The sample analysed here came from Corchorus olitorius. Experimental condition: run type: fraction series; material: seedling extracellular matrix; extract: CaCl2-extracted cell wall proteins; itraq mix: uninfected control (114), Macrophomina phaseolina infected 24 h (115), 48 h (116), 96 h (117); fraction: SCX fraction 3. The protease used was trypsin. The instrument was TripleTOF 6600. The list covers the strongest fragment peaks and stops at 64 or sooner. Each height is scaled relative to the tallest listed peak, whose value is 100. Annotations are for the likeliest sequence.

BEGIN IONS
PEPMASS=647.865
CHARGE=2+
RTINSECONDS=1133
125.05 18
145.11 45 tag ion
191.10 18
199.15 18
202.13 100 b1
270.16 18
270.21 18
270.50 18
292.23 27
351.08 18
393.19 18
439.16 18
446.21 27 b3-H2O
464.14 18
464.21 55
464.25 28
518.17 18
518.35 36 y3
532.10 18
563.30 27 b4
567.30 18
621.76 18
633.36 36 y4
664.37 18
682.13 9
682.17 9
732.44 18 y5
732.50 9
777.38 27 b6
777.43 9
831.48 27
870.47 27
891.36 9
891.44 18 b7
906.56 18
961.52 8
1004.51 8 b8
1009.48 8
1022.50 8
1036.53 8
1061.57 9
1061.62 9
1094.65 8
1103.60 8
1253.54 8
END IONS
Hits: {"(itraq4)-GFDVVDNIK(itraq4)": "99%"}
PTMs: an iTRAQ 4-plex tag on the N-terminus and an iTRAQ 4-plex tag on K9
Chemical formula: C53[13C]6H95N13[15N]2O17
Calculated monoisotopic mass: 1293.7172 Da
Intensity explained: 38%
Cleavages seen: 6 of 8
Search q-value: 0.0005
Taxon: Corchorus olitorius
Neutral mass: 1293.715 Da
Order taken from the database: F2-V4